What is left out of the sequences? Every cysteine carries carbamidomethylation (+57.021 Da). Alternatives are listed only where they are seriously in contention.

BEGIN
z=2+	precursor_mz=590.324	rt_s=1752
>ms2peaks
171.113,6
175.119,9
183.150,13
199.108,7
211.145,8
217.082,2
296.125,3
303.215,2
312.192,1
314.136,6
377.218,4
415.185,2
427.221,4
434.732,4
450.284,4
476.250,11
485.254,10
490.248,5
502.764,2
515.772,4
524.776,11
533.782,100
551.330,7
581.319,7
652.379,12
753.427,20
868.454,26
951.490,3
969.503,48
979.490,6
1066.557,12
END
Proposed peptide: LPTDTTTFKR
Est. probability: 99%
Formula: C52H86N14O17
Calculated mass: 1178.6295 Da
Explained intensity: 96%
Bonds covered: 9 of 9
Protein match: Renin (REN, P00797)
Neutral mass: 1178.633 Da
Order not fixed by the main ion series: none
Ions assigned: [(171.11, "int(PT-CO)"), (175.12, "y1"), (183.15, "a2"), (199.11, "int(PT)"), (211.15, "b2"), (217.08, "int(TD)"), (296.13, "int(PTD-H2O)"), (303.22, "y2"), (312.19, "b3"), (314.14, "int(PTD)"), (377.22, "y6++"), (415.19, "int(PTDT)"), (427.22, "b4"), (434.73, "y7++"), (450.28, "y3"), (476.25, "y8-H2O++"), (485.25, "y8++"), (524.78, "y9-H2O++"), (533.78, "y9++"), (551.33, "y4"), (581.32, "p-H2O++"), (652.38, "y5"), (753.43, "y6"), (868.45, "y7"), (951.49, "y8-H2O"), (969.50, "y8"), (1066.56, "y9")]

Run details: Origin (species): Homo sapiens. These are HCD spectra.